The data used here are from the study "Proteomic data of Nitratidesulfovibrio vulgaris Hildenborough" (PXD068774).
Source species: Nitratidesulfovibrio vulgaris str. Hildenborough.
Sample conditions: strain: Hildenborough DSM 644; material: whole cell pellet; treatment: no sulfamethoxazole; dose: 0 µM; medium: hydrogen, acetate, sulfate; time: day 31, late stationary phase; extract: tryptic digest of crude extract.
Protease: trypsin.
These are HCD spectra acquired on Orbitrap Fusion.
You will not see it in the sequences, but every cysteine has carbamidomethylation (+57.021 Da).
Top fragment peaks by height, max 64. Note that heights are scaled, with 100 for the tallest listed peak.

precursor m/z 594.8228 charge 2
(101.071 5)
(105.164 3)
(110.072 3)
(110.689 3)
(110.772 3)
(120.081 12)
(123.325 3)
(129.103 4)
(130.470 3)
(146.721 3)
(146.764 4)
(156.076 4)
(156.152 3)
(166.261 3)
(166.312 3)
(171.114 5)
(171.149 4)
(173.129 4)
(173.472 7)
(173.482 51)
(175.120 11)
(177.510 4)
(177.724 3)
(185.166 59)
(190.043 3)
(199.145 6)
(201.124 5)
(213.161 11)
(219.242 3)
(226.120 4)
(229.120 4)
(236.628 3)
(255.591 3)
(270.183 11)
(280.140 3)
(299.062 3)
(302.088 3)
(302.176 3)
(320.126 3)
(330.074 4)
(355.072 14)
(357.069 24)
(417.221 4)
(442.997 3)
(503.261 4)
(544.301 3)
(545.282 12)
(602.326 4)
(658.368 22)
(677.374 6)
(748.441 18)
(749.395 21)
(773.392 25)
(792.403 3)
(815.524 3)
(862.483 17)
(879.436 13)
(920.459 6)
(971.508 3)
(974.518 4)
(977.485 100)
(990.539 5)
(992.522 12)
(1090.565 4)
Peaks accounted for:
ion	m/z
imm Q	101.071
imm F	120.081
a2	171.114
y1	175.120
y4	503.261
y9++	544.301
y5	602.326
y6	749.395
y7	862.483
y8	990.539
Potential peptides: {"TPQLFVNVDR": "90%"}
Mods: none | Theoretical neutral mass: 1187.6299 Da | Precursor mass error: +1.0 ppm | Bonds covered: 7 of 9 | From protein: AcrB/AcrD/AcrF family protein (DVU_3248, Q725M1) | Residues: 720-729 | Taxon: Nitratidesulfovibrio vulgaris | Order not fixed by the main ion series: N7-D9
Probably mixed in: VIGFDIQQNR/2 at m/z 595.32, with b2 213.161, b3 270.183, y3 417.221, y4 545.282, y5 658.368, y6 773.392, y7 920.459, y8 977.485, y9 1090.565